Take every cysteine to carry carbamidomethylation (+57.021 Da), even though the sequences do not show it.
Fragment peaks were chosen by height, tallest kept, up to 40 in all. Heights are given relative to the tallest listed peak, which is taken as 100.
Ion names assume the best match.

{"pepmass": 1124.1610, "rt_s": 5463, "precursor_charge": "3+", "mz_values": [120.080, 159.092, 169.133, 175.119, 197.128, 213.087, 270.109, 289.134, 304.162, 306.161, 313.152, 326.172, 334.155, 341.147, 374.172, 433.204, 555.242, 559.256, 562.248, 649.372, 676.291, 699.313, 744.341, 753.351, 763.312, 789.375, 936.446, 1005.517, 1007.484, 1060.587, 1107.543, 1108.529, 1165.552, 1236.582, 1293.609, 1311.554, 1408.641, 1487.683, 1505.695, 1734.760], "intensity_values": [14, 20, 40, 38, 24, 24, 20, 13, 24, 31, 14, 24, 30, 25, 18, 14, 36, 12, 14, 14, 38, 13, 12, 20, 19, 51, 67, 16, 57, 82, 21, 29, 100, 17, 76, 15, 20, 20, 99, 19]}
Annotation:
ion	m/z
imm F	120.08
imm W	159.09
int. PV-CO	169.13
y1	175.12
int. PV	197.13
int. DP	213.09
int. GDP	270.11
y2	304.16
a2	306.16
int. SQP	313.15
int. PVE	326.17
b2	334.16
int. PDGA	341.15
int. PFE	374.17
y3	433.20
int. PVEGGD	555.24
int. PFEGQ	559.26
y4	562.25
y5	676.29
y14-H2O 2+	744.34
y14 2+	753.35
y6	789.38
y7	936.45
y8	1007.48
y9	1108.53
y10	1165.55
y11	1236.58
y12	1293.61
b11	1311.55
y13	1408.64
y14-H2O	1487.68
y14	1505.70
y17	1734.76
Sequence: WFSQPFEGQGM[+15.9949]PVEGGDPDGAGTAFLNEEER
ID confidence: secure
Other contenders: none in contention
Modifications: oxidation on M11; Elemental formula: C147H208N38O52S; Mass error: +2.7 ppm; Share of listed intensity explained: 86%; Bond coverage: 17 of 30; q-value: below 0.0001; Protein match: SWI2/SNF2 Brahma-like putative (TGME49_320300, A0A125YUI6); Residues: 877-907; Organism: Toxoplasma gondii; Precursor neutral mass: 3369.461 Da; Stretches of unproven order: W1-F2, S3-M11, P12-E14, G15-D17

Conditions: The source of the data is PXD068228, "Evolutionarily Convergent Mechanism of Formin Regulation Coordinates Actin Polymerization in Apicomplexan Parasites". The analysed material came from Toxoplasma gondii ME49. The sample: strain: ME49; extract: in-gel tryptic digest. Digestion protease: trypsin. Measured on Orbitrap Eclipse.